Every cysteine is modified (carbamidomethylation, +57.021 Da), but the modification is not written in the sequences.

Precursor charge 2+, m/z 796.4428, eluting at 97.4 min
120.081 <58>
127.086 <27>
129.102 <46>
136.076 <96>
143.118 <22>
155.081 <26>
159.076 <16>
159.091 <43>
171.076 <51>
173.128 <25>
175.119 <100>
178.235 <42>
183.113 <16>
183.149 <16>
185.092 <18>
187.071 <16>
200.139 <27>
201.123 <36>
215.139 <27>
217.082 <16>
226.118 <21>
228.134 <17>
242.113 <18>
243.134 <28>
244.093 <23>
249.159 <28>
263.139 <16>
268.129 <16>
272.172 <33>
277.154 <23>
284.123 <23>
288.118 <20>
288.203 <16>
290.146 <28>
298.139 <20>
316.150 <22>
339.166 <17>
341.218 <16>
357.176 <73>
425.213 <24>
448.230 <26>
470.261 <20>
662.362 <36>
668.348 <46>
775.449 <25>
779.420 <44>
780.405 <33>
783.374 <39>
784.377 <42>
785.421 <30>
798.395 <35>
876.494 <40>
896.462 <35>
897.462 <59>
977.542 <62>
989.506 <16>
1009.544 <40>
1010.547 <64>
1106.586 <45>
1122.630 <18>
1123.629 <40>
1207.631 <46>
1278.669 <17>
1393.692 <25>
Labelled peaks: 175.119 -> y1+ | 290.146 -> y2+ | 668.348 -> y5+ | 783.374 -> y6+ | 896.462 -> y7+ | 1009.544 -> y8+ | 1122.630 -> y9+ | 243.134 -> b2+ | 357.176 -> b3+ | 470.261 -> b4+ | 339.166 -> b3-H2O+ | 215.139 -> a2+ | 341.218 -> internal NLL
Rank 1: LENLLLLDLQHN(deam)R [98%]
Modified residues: deamidation on N12; Chemical formula: C70H118N20O22; Calculated monoisotopic mass: 1590.8730 Da; Error: -1.2 ppm; Matched intensity: 23%; Bonds covered: 9 of 12; From protein: Prolargin (PRELP, P51888); Location: 194-206; Precursor neutral mass: 1590.871 Da

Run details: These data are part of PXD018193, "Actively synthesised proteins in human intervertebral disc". The biological source of the sample is Homo sapiens. Sample conditions: material: annulus fibrosus; treatment: ex vivo explant culture with heavy arginine and lysine in hypoxia (1% oxygen); time: 7 days; medium: arginine- and lysine-free alpha-MEM with 10% dialysed FBS, Arg6 and Lys4. Peptides were produced with trypsin as the protease. The instrument in this experiment was Orbitrap Fusion Lumos; ions were fragmented by HCD.